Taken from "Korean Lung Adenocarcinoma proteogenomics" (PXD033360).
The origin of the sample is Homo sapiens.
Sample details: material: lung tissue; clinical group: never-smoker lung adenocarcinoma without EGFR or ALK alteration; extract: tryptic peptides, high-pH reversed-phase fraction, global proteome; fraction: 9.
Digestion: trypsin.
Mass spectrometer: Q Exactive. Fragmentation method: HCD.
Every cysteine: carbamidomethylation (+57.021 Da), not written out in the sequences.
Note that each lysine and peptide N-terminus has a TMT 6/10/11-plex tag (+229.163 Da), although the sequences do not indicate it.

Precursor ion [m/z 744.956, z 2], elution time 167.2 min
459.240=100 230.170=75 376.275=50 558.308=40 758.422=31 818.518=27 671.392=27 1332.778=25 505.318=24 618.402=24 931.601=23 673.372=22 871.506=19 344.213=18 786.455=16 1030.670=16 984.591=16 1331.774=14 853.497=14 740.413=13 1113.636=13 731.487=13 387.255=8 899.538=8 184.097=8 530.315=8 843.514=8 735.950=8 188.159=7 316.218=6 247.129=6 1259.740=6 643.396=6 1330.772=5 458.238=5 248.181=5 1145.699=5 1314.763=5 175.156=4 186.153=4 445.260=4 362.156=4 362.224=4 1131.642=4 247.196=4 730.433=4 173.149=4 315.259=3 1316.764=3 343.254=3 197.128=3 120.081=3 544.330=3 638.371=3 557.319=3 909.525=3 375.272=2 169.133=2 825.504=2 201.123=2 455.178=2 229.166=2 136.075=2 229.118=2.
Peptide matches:
1. NDVLSLLEK (prob. 99%)
PTMs: only the fixed ones; Monoisotopic mass: 1487.8965 Da; Matched intensity: 73%; Bond coverage: 8 of 8; From protein: 14-3-3 protein zeta/delta (YWHAZ, P63104); Species: Homo sapiens; Measured neutral mass: 1487.897 Da; Cleavage: one end was not made by the enzyme
Fragment assignments: 201.123 -> internal LS | 230.170 -> whole tag | 316.218 -> a(1) | 344.213 -> b(1) | 376.275 -> y(1) | 459.240 -> b(2) | 505.318 -> y(2) | 530.315 -> a(3) | 558.308 -> b(3) | 618.402 -> y(3) | 643.396 -> a(4) | 671.392 -> b(4) | 730.433 -> a(5) | 731.487 -> y(4) | 735.950 -> precursor-H2O 2+ | 740.413 -> b(5)-H2O | 758.422 -> b(5) | 818.518 -> y(5) | 843.514 -> a(6) | 853.497 -> b(6)-H2O | 871.506 -> b(6) | 931.601 -> y(6) | 984.591 -> b(7) | 1030.670 -> y(7) | 1113.636 -> b(8) | 1145.699 -> y(8)